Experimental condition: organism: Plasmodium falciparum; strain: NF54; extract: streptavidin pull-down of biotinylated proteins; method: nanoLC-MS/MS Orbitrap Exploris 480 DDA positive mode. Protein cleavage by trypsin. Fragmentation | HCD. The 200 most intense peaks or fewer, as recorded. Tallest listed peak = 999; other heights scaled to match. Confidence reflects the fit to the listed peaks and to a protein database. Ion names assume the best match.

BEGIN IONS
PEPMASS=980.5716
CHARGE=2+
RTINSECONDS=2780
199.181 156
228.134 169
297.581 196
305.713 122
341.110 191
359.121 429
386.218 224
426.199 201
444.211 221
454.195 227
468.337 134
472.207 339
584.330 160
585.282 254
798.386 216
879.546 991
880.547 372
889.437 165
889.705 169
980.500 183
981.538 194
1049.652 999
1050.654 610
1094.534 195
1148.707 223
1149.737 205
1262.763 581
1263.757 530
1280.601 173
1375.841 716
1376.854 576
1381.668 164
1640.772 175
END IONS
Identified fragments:
* 386.22 = y3 +PNR
* 879.55 = y8
* 1049.65 = y10 +GI
* 1262.76 = y12 +NV
* 1375.84 = y13 +I
* 359.12 = b3 +EDN
* 472.21 = b4 +L
* 341.11 = b3-H2O
* 454.20 = b4-H2O
* 444.21 = a4
* 228.13 = NL internal
* 880.55 = y8 isotope
* 1050.65 = y10 isotope
* 1263.76 = y12 isotope
* 1376.85 = y13 isotope
Interpretation: EDNLIINVGIPLGLLPNR
Probability: 90%
Molecular formula: C88H150N24O26; Calculated mass: 1959.1153 Da; Precursor error: +6.8 ppm; Share of listed intensity explained: 69%; Bonds covered: 7 of 17